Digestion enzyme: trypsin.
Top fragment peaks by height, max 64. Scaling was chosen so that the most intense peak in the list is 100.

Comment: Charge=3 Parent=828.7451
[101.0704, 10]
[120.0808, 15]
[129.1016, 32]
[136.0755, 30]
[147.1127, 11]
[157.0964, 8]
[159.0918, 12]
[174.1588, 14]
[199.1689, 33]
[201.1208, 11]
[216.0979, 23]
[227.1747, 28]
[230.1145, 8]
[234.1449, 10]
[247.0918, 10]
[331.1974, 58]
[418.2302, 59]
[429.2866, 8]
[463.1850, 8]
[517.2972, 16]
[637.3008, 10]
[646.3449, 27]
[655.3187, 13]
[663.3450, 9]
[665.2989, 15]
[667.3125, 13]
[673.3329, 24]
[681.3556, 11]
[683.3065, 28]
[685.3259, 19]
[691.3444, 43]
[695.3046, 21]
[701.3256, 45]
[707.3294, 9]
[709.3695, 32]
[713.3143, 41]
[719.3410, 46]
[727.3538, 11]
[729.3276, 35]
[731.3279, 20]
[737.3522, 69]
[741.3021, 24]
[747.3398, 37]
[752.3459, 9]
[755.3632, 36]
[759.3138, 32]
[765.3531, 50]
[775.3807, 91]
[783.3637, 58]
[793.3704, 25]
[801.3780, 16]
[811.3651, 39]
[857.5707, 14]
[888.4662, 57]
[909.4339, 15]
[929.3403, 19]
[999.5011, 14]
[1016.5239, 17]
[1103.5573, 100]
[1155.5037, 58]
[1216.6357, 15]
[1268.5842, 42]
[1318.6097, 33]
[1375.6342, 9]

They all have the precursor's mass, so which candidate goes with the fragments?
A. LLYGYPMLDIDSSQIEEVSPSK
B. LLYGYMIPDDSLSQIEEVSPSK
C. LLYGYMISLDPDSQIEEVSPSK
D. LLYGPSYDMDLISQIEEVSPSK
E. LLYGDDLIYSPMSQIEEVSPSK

Which one? D, LLYGPSYDMDLISQIEEVSPSK. b and y ions matched: 11 for A, 13 for B, 11 for C, 15 for D and 11 for E.

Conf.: 0.99
Ion assignments:
* 147.1127 = y1
* 234.1449 = y2
* 331.1974 = y3
* 418.2302 = y4
* 517.2972 = y5
* 646.3449 = y6
* 775.3807 = y7
* 888.4662 = y8
* 1016.5239 = y9
* 1103.5573 = y10
* 1216.6357 = y11
* 227.1747 = b2
* 909.4339 = b8
* 1155.5037 = b10
* 1268.5842 = b11
* 129.1016 = y1-18
* 157.0964 = y3-18^2
* 999.5011 = y9-17
* 463.1850 = int(PSYD)
* 101.0704 = Imm-Q
* 136.0755 = Imm-Y